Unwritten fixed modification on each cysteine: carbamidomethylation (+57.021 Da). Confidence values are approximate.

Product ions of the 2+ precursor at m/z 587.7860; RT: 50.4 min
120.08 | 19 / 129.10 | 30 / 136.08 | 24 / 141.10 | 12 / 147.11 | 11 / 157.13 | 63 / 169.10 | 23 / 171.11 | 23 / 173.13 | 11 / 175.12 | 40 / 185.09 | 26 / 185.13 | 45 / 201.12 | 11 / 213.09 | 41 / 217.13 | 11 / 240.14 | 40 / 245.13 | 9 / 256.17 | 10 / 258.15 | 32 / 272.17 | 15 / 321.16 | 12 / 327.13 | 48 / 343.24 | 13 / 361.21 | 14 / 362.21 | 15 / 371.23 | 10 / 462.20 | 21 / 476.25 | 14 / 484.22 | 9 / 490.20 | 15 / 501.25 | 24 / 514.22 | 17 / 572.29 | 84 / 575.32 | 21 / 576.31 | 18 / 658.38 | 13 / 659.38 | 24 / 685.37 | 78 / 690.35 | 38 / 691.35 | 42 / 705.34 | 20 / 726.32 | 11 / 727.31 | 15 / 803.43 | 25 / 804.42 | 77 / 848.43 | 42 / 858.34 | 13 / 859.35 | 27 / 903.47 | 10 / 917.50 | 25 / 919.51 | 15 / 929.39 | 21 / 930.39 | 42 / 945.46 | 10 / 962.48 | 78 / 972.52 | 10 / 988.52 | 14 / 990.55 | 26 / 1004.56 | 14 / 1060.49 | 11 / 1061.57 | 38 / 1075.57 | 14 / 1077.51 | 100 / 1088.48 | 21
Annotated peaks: 1077.51 (y(8)+), 572.29 (y(4)+), 685.37 (y(5)+), 962.48 (y(7)+), 327.13 (b(3)+), 848.43 (y(6)+), 213.09 (b(2)+), 175.12 (y(1)+), 185.09 (a(2)+), 136.08 (imm Y), 501.25 (y(3)+), 462.20 (a(4)+), 490.20 (b(4)+), 321.16 (y(2)-NH3+), 1060.49 (y(8)-NH3+), 945.46 (y(7)-NH3+), 484.22 (y(3)-NH3+)
Matches: {"PDNYIAYYR": 0.99}
Modifications: none
Precursor mass error: +10.2 ppm
Matched intensity: 39%
Backbone bonds with an ion: 7 of 8
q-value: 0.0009
Protein: DnaJ homolog subfamily C member 3 (DNAJC3, Q13217)
Position in protein: 68-76
Taxon: Homo sapiens
Observed mass: 1173.557 Da
Residues whose order the peaks leave open: none

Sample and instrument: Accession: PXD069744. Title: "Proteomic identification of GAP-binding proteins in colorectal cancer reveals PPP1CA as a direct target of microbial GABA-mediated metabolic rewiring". Species of origin: Homo sapiens. Sample conditions: strain: RKO; material: cell lysate; health: colorectal cancer; treatment: glyceraldehyde 3-phosphate. Protease for the digest: trypsin. Spectra were recorded on Orbitrap Fusion Lumos using HCD fragmentation.